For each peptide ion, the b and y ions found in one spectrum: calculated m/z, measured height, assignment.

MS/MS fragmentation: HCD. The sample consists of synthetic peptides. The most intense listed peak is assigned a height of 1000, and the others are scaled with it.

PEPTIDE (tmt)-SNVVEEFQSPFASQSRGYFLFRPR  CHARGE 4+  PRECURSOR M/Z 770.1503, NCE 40
- 175.119 | 100 (y1)
- 272.172 | 190 (y2)
- 317.202 | 60 (b1)
- 431.245 | 410 (b2)
- 528.293 | 10 (y8 2+)
- 530.314 | 1000 (b3)
- 575.341 | 20 (y4)
- 577.974 | 10 (y14 3+)
- 606.343 | 20 (y9 2+)
- 610.325 | 140 (y15 3+)
- 629.382 | 650 (b4)
- 639.336 | 20 (y16 3+)
- 688.425 | 20 (y5)
- 713.889 | 10 (y11 2+)
- 757.405 | 90 (y12 2+)
- 758.425 | 760 (b5)
- 792.923 | 90 (y13 2+)
- 835.494 | 10 (y6)
- 866.458 | 110 (y14 2+)
- 887.467 | 810 (b6)
- 914.984 | 310 (y15 2+)
- 958.500 | 160 (y16 2+)
- 1022.529 | 90 (y17 2+)
- 1034.536 | 160 (b7)
- 1055.578 | 40 (y8)
- 1096.063 | 30 (y18 2+)
- 1162.594 | 40 (b8)
- 1195.584 | 30 (b19 2+)

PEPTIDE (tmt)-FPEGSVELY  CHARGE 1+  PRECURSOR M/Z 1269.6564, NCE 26
- 377.239 | 430 (b1)
- 474.291 | 30 (b2)
- 603.334 | 290 (b3)
- 660.355 | 100 (b4)
- 747.387 | 250 (b5)
- 846.456 | 430 (b6)
- 893.425 | 890 (y8)
- 975.498 | 860 (b7)
- 1088.583 | 1000 (b8)

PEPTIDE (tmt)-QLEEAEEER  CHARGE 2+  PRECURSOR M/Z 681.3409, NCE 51
- 175.119 | 1000 (y1)
- 304.162 | 510 (y2)
- 358.229 | 830 (b1)
- 433.204 | 130 (y3)
- 471.313 | 360 (b2)
- 562.247 | 40 (y4)
- 600.355 | 470 (b3)
- 633.284 | 120 (y5)
- 729.398 | 390 (b4)
- 762.326 | 40 (y6)
- 800.435 | 100 (b5)
- 891.369 | 20 (y7)
- 929.478 | 30 (b6)
- 1004.453 | 20 (y8)

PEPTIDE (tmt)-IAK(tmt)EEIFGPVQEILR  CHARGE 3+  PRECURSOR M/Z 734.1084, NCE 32
- 175.119 | 330 (y1)
- 288.203 | 50 (y2)
- 343.254 | 290 (b1)
- 386.278 | 110 (b3 2+)
- 401.287 | 170 (y3)
- 414.291 | 50 (b2)
- 427.758 | 80 (y7 2+)
- 450.800 | 260 (b4 2+)
- 456.269 | 20 (y8 2+)
- 515.321 | 1000 (b5 2+)
- 529.803 | 20 (y9 2+)
- 530.330 | 50 (y4)
- 571.863 | 700 (b6 2+)
- 645.397 | 560 (b7 2+)
- 658.388 | 90 (y5)
- 673.908 | 570 (b8 2+)
- 722.434 | 50 (b9 2+)
- 757.457 | 50 (y6)
- 771.968 | 260 (b10 2+)
- 835.998 | 160 (b11 2+)
- 854.509 | 210 (y7)
- 894.017 | 80 (y13 2+)
- 900.519 | 520 (b12 2+)
- 911.531 | 450 (y8)
- 929.535 | 340 (y14 2+)
- 957.061 | 160 (b13 2+)
- 1013.603 | 170 (b14 2+)
- 1029.635 | 40 (b5)
- 1058.599 | 370 (y9)
- 1171.683 | 180 (y10)
- 1289.787 | 30 (b7)
- 1300.726 | 80 (y11)
- 1346.808 | 30 (b8)
- 1429.769 | 40 (y12)

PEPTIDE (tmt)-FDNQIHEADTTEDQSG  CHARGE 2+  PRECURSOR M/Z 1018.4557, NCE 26
- 291.130 | 40 (y3)
- 377.239 | 30 (b1)
- 406.157 | 60 (y4)
- 492.266 | 200 (b2)
- 535.199 | 60 (y5)
- 592.799 | 110 (b8 2+)
- 636.247 | 80 (y6)
- 650.312 | 160 (b9 2+)
- 700.836 | 160 (b10 2+)
- 734.367 | 100 (b4)
- 737.295 | 70 (y7)
- 751.360 | 90 (b11 2+)
- 815.881 | 380 (b12 2+)
- 847.451 | 340 (b5)
- 873.394 | 1000 (b13 2+)
- 937.424 | 830 (b14 2+)
- 980.940 | 380 (b15 2+)
- 984.510 | 280 (b6)
- 1052.401 | 50 (y10)
- 1113.553 | 250 (b7)
- 1184.590 | 160 (b8)
- 1189.460 | 160 (y11)
- 1299.617 | 120 (b9)
- 1400.664 | 50 (b10)
- 1544.646 | 40 (y14)

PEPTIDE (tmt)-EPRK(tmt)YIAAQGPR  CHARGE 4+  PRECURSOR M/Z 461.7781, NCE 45
- 175.119 | 280 (y1)
- 272.172 | 110 (y2)
- 306.687 | 50 (b3 2+)
- 329.193 | 250 (y3)
- 359.213 | 1000 (b1)
- 378.234 | 40 (b5 3+)
- 415.929 | 40 (b6 3+)
- 439.608 | 90 (b7 3+)
- 457.252 | 210 (y4)
- 463.287 | 150 (b8 3+)
- 463.616 | 70 (y10 3+)
- 495.967 | 290 (y11 3+)
- 505.973 | 100 (b9 3+)
- 528.289 | 290 (y5)
- 566.848 | 100 (b5 2+)
- 599.326 | 560 (y6)
- 612.367 | 110 (b3)
- 616.869 | 110 (y9 2+)
- 623.390 | 70 (b6 2+)
- 658.908 | 60 (b7 2+)
- 694.427 | 80 (b8 2+)
- 694.920 | 60 (y10 2+)
- 712.410 | 180 (y7)
- 875.473 | 150 (y8)

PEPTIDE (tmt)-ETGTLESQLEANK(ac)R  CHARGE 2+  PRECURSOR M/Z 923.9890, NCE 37
- 175.119 | 680 (y1)
- 345.224 | 220 (y2)
- 359.213 | 1000 (b1)
- 459.267 | 110 (y3)
- 460.260 | 330 (b2)
- 517.282 | 250 (b3)
- 530.305 | 720 (y4)
- 618.330 | 520 (b4)
- 659.347 | 130 (y5)
- 731.414 | 340 (b5)
- 772.431 | 120 (y6)
- 860.456 | 380 (b6)
- 900.490 | 60 (y7)
- 947.488 | 140 (b7)
- 987.522 | 340 (y8)
- 1075.547 | 230 (b8)
- 1116.564 | 140 (y9)
- 1188.631 | 80 (b9)
- 1229.648 | 100 (y10)
- 1317.674 | 80 (b10)
- 1330.696 | 50 (y11)
- 1387.718 | 130 (y12)
- 1388.711 | 120 (b11)
- 1488.765 | 120 (y13)
- 1502.754 | 10 (b12)
- 1672.859 | 20 (b13)

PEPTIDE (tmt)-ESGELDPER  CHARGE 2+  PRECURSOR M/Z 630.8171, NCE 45
- 175.119 | 1000 (y1)
- 304.162 | 40 (y2)
- 359.213 | 180 (b1)
- 401.214 | 890 (y3)
- 446.245 | 70 (b2)
- 503.266 | 80 (b3)
- 516.241 | 10 (y4)
- 632.309 | 270 (b4)
- 745.393 | 40 (b5)
- 860.420 | 180 (b6)

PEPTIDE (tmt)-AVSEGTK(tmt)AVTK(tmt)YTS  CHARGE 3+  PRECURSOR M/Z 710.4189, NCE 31
- 301.207 | 490 (b1)
- 400.276 | 367 (b2)
- 487.308 | 102 (b3)
- 566.342 | 612 (b7 2+)
- 601.861 | 551 (b8 2+)
- 616.350 | 429 (b4)
- 651.395 | 755 (b9 2+)
- 673.372 | 61 (b5)
- 678.419 | 245 (y8 2+)
- 701.919 | 286 (b10 2+)
- 727.419 | 163 (y4)
- 728.942 | 102 (y9 2+)
- 757.453 | 1000 (y10 2+)
- 821.974 | 102 (y11 2+)
- 828.466 | 388 (y5)
- 865.490 | 531 (y12 2+)
- 915.025 | 429 (y13 2+)
- 927.535 | 122 (y6)
- 998.572 | 184 (y7)

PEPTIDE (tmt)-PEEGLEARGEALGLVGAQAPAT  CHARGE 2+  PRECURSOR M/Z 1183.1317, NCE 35
- 191.103 | 20 (y2)
- 288.155 | 330 (y3)
- 359.193 | 90 (y4)
- 456.266 | 110 (b2)
- 585.308 | 110 (b3)
- 615.310 | 10 (y7)
- 642.330 | 40 (b4)
- 684.852 | 20 (b11 2+)
- 741.407 | 40 (y16 2+)
- 755.414 | 60 (b5)
- 769.904 | 110 (b13 2+)
- 826.446 | 170 (b14 2+)
- 862.471 | 20 (y18 2+)
- 875.980 | 200 (b15 2+)
- 884.456 | 110 (b6)
- 904.491 | 330 (b16 2+)
- 940.010 | 390 (b17 2+)
- 955.493 | 40 (b7)
- 1004.039 | 1000 (b18 2+)
- 1039.558 | 580 (b19 2+)
- 1088.084 | 40 (b20 2+)
- 1111.594 | 30 (b8)
- 1123.603 | 120 (b21 2+)
- 1297.659 | 50 (b10)
- 1368.696 | 30 (b11)
- 1481.807 | 90 (y16)
- 1538.801 | 30 (b13)
- 1610.850 | 20 (y17)
- 1651.885 | 30 (b14)
- 1723.934 | 20 (y18)
- 1750.954 | 20 (b15)
- 1780.955 | 30 (y19)
- 1807.975 | 20 (b16)
- 1879.012 | 20 (b17)